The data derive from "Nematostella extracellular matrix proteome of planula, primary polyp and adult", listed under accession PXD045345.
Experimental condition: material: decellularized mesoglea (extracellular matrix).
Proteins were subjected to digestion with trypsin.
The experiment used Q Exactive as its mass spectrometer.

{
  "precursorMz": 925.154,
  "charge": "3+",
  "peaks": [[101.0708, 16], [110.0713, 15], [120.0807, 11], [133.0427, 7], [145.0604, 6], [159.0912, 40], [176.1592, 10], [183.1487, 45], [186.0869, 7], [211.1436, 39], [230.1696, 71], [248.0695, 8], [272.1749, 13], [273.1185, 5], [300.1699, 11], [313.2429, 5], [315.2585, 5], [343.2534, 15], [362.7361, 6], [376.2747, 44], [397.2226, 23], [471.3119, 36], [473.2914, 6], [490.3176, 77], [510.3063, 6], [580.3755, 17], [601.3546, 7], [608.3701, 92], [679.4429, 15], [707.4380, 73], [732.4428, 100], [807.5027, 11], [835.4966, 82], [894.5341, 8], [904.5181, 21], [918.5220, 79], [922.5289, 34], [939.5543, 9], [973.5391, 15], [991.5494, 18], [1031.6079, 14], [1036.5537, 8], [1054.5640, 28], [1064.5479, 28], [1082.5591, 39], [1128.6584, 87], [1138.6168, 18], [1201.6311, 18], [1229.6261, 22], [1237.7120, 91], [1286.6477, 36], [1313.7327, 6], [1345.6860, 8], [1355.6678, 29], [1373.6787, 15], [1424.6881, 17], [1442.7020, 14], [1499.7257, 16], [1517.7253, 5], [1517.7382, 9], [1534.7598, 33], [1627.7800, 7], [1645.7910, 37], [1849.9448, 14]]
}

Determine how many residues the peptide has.
Its length is 20 residues.

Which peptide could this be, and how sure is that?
{"[+229.1629]-IQHVQSC[+57.0215]FGSSGQPLWLENK[+229.1629]": "secure, 99%"}

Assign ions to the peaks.
m/z 732.44: y4
m/z 608.37: b3
m/z 1128.66: y7
m/z 835.50: b5
m/z 918.52: y5
m/z 490.32: y2
m/z 707.44: b4
m/z 230.17: tag ion
m/z 183.15: internal PL-CO
m/z 376.27: y1
m/z 159.09: imm(W)
m/z 211.14: internal PL
m/z 1082.56: b7
m/z 1645.79: b13
m/z 471.31: b2
m/z 1286.65: b9
m/z 922.53: b6
m/z 1355.67: b10-H2O
m/z 1064.55: b7-H2O
m/z 1054.56: a7
m/z 397.22: internal PLW
m/z 1229.63: b8
m/z 904.52: b6-H2O
m/z 1201.63: a8
m/z 580.38: a3
m/z 101.07: imm(Q)
m/z 1499.73: b12-H2O
m/z 110.07: imm(H)
m/z 679.44: a4
m/z 343.25: b1
m/z 1373.68: b10
m/z 1031.61: y6
m/z 1442.70: b11-H2O
m/z 272.17: internal LW-CO
m/z 300.17: internal LW
m/z 120.08: imm(F)
m/z 807.50: a5
m/z 1517.74: b12
m/z 248.07: internal SC[+57.0215]
m/z 894.53: a6
m/z 1345.69: a10
m/z 1627.78: b13-H2O
m/z 601.35: y3-H2O
m/z 133.04: imm(C(cam))
m/z 186.09: internal GQ
m/z 510.31: internal PLWL
m/z 145.06: internal GS
m/z 1313.73: y9
m/z 473.29: y2-NH3
m/z 315.26: a1
m/z 273.12: internal SGQ

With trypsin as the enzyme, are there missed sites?
None were missed.

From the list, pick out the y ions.
y1, y2, y4, y5, y6, y7 and y9.